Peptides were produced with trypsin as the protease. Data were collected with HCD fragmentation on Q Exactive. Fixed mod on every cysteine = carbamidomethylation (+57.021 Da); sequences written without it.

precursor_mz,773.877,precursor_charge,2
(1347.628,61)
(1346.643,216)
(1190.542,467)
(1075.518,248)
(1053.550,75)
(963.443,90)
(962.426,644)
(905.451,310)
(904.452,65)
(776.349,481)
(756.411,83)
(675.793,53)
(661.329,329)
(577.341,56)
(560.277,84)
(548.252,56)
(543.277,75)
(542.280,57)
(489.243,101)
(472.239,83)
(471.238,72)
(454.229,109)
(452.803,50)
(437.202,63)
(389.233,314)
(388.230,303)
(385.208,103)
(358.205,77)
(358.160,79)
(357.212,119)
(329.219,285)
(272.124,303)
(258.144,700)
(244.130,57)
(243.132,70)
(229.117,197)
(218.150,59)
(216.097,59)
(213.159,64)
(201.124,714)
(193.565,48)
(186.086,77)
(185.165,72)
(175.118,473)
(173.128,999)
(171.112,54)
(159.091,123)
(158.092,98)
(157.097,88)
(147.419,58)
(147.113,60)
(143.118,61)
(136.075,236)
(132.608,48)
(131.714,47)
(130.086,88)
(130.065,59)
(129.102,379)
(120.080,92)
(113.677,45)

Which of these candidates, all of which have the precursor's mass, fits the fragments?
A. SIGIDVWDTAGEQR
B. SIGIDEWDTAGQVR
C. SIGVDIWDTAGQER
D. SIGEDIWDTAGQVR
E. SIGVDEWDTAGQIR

C
Matched b and y ions per candidate: 9 for A, 4 for B, 13 for C, 4 for D and 8 for E.

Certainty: 0.99
Annotated peaks:
129.102  int GV-CO
143.118  int IG-CO
157.097  int GV
158.092  y1-NH3
159.091  imm W
171.112  int IG
173.128  a2
175.118  y1
186.086  int GQ
201.124  b2
258.144  b3
272.124  int GVD
329.219  a4
357.212  b4
385.208  int IGVD
454.229  b5-H2O
471.238  y4-H2O
472.239  b5
489.243  y4
560.277  y5
661.329  y6
776.349  y7
962.426  y8
1075.518  y9
1190.542  y10
1346.643  y12
Probably mixed in: DLELAVPGTYQPNK, 2+, precursor 772.90. Ions: y1 147.113, b2 229.117, b3 358.160, y3 358.205, b5 542.280, y8 904.452